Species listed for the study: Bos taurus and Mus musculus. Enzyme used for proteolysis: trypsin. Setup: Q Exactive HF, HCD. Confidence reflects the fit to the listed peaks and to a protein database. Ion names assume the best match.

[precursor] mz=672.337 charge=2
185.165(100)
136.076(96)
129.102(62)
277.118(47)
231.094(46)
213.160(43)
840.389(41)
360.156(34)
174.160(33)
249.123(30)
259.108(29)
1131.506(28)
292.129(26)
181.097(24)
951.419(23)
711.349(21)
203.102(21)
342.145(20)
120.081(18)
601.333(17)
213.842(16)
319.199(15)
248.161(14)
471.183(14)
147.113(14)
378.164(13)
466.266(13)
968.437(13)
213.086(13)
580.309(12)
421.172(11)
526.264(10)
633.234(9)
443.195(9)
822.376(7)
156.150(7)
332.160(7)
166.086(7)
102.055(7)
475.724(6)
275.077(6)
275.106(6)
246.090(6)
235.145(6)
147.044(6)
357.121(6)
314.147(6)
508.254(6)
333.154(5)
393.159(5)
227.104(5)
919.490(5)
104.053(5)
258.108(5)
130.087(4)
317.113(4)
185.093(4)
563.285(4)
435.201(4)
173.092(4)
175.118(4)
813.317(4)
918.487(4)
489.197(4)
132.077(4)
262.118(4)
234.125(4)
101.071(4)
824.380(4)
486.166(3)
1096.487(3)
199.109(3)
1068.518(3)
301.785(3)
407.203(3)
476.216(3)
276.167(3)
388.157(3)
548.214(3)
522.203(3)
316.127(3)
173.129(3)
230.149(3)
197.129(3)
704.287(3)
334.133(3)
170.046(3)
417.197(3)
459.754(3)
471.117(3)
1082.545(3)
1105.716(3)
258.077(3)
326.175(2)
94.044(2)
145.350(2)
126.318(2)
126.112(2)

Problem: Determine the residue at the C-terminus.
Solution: Lysine, i.e. K.

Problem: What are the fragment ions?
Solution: Imm-Q (101.071), Imm-E (102.055), Imm-M (104.053), Imm-F (120.081), y1-H2O (129.102), y1-NH3 (130.087), Imm-Y (136.076), y1 (147.113), int AT (173.092), a2 (185.165), b2 (213.160), y2-H2O (230.149), int NF-CO (234.125), int MN (246.090), y2 (248.161), int QE (258.108), int NF (262.118), int YQ (292.129), y3 (319.199), int NFA (333.154), int MNF (393.159), int YQE (421.172), y4 (466.266), y8-H2O²⁺ (475.724), y8-NH3²⁺ (476.216), int EMNF (522.203), y5-NH3 (563.285), y5 (580.309), y6 (711.349), y7-H2O (822.376), y7 (840.389), y8-NH3 (951.419), y9 (1131.506)

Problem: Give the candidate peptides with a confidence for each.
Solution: LVYQEMNFATK (prob. 0.99)

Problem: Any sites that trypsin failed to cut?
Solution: None.

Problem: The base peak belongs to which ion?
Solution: m/z 185.165 is labelled a2, which refers to the first 2 residues (LV), charge 1+, minus CO.

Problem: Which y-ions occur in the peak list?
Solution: y1, y2, y3, y4, y5, y6, y7 and y9.

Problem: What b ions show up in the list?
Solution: b2.